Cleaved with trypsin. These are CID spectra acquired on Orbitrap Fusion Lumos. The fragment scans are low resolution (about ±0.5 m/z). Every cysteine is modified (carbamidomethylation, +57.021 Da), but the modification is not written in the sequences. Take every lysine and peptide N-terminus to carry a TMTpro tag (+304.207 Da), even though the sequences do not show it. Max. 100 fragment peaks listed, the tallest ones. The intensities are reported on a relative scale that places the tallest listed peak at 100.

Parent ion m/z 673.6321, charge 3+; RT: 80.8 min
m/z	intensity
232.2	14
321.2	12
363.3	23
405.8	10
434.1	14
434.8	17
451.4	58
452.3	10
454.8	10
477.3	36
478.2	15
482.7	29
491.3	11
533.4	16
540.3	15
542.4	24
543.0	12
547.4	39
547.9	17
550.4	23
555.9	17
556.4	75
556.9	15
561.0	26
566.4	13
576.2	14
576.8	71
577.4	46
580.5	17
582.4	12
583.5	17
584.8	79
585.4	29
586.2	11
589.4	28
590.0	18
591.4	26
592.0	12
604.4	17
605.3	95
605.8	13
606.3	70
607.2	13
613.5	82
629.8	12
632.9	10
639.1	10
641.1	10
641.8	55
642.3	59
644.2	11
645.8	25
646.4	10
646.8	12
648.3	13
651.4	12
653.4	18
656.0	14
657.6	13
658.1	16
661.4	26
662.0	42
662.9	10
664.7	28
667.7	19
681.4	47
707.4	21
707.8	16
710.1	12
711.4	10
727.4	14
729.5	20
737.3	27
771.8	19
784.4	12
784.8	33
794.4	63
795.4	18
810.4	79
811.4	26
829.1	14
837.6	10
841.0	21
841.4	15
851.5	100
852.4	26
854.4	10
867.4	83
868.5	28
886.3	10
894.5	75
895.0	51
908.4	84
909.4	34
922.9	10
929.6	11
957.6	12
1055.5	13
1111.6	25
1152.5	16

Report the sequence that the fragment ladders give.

In neutral form, the 3+ precursor at m/z 673.6321 has a mass of 2017.874 Da.

y-ion ladder, read starting at the C-terminus, from H2O plus a proton (19.018):
y2 232.2: +213.2 = perhaps G + R, or N + V (order unknown)
y3 363.3: +131.1 = M
y4 477.3: +114.0 = N
y5 606.3: +129.0 = E
y6 737.3: +131.0 = M
y7 794.4: +57.1 = G
y8 851.5: +57.1 = G
y9 908.4: +56.9 = G
y10 1055.5: +147.1 = F
y11 1152.5: +97.0 = P
Going from the last y ion to the whole peptide (MH+): 866.4 = an unassigned stretch

b-ion series, N-terminus onward, starting at 1.007 (a proton):
b? 550.4: +549.4 = perhaps M + N, after taking off the terminal +304.21 (order unknown)
b? 681.4: +131.0 = M
b? 810.4: +129.0 = E
b? 867.4: +57.0 = G
b? 1111.6: +244.2 = perhaps D + E, or F + P, or L/I + M, or M(+15.99) + P (order unknown)

These singly charged ions give only part of the sequence: <549.4>MEGPFGGGMENM<213.2>.

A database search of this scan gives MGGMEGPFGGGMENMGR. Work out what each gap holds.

549.4: [+304.2071]-MGG, 549.291 by calculation
213.2: GR, 213.123 by calculation
Calculated mass 2017.880 Da; observed 2017.874 Da.

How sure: confident
Peak annotations: 232.2 y2, 363.3 y3, 454.8 y9^2, 477.3 y4, 478.2 y4+i, 547.4 b8-H2O^2, 550.4 b3, 556.4 b8^2, 576.8 y11^2, 584.8 b9^2, 605.3 y12^2, 606.3 y5, 607.2 y5+i, 613.5 b10^2, 641.8 b11^2, 653.4 a4, 681.4 b4, 707.4 b12^2, 737.3 y6, 771.8 b13^2, 794.4 y7, 795.4 y7+i, 810.4 b5, 811.4 b5+i, 829.1 b14^2, 851.5 y8, 852.4 y8+i, 867.4 b6, 868.5 b6+i, 894.5 b15^2, 908.4 y9, 909.4 y9+i, 922.9 b16^2, 1055.5 y10, 1111.6 b8, 1152.5 y11